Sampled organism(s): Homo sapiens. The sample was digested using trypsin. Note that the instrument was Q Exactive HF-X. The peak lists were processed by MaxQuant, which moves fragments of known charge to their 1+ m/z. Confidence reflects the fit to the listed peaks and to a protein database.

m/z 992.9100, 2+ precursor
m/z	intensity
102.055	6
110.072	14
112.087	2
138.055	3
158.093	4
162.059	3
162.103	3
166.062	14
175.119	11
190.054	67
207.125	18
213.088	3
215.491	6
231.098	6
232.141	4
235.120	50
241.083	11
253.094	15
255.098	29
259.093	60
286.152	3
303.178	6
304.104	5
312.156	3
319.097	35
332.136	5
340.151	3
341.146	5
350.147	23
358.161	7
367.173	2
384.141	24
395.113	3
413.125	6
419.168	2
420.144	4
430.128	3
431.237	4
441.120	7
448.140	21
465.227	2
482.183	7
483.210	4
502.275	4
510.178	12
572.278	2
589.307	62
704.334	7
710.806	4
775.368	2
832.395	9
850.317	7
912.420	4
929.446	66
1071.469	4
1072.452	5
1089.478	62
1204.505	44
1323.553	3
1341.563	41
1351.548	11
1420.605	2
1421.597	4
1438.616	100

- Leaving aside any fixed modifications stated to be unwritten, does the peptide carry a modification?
  Yes. Mods: acetylation on the N-terminus, oxidation on M1 and carbamidomethylation on C8.

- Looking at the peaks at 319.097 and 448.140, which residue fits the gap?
  Subtraction gives 129.043, which matches the residue mass of glutamate (E) (129.043).

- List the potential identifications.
  (ac)-M(ox)EEVPHDC(cam)PGADSAQAGR (prob. 99%)

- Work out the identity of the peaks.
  [(175.119, "y1"), (232.141, "y2"), (303.178, "y3"), (431.237, "y4"), (502.275, "y5"), (589.307, "y6"), (704.334, "y7"), (775.368, "y8"), (832.395, "y9"), (929.446, "y10"), (465.227, "y10^2+"), (1089.478, "y11"), (1204.505, "y12"), (1341.563, "y13"), (1438.616, "y14"), (190.054, "b1"), (319.097, "b2"), (448.140, "b3"), (158.093, "y1-NH3"), (286.152, "y3-NH3"), (572.278, "y6-NH3"), (912.420, "y10-NH3"), (1071.469, "y11-H2O"), (1072.452, "y11-NH3"), (1323.553, "y13-H2O"), (1420.605, "y14-H2O"), (1421.597, "y14-NH3"), (710.806, "y14-H2O^2+"), (255.098, "b2-CH4SO"), (384.141, "b3-CH4SO"), (430.128, "b3-H2O"), (483.210, "b4-CH4SO"), (162.059, "a1"), (420.144, "a3"), (207.125, "internal PH-CO"), (231.098, "internal EE-CO"), (235.120, "internal PH"), (241.083, "internal EE-H2O"), (253.094, "internal HD"), (259.093, "internal EE"), (340.151, "internal EEV-H2O"), (341.146, "internal PGAD"), (350.147, "internal PHD"), (358.161, "internal EEV"), (413.125, "internal HDC(cam)"), (510.178, "internal PHDC(cam)"), (102.055, "E immonium"), (110.072, "H immonium"), (112.087, "R-NH3 immonium")]

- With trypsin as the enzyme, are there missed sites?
  Zero.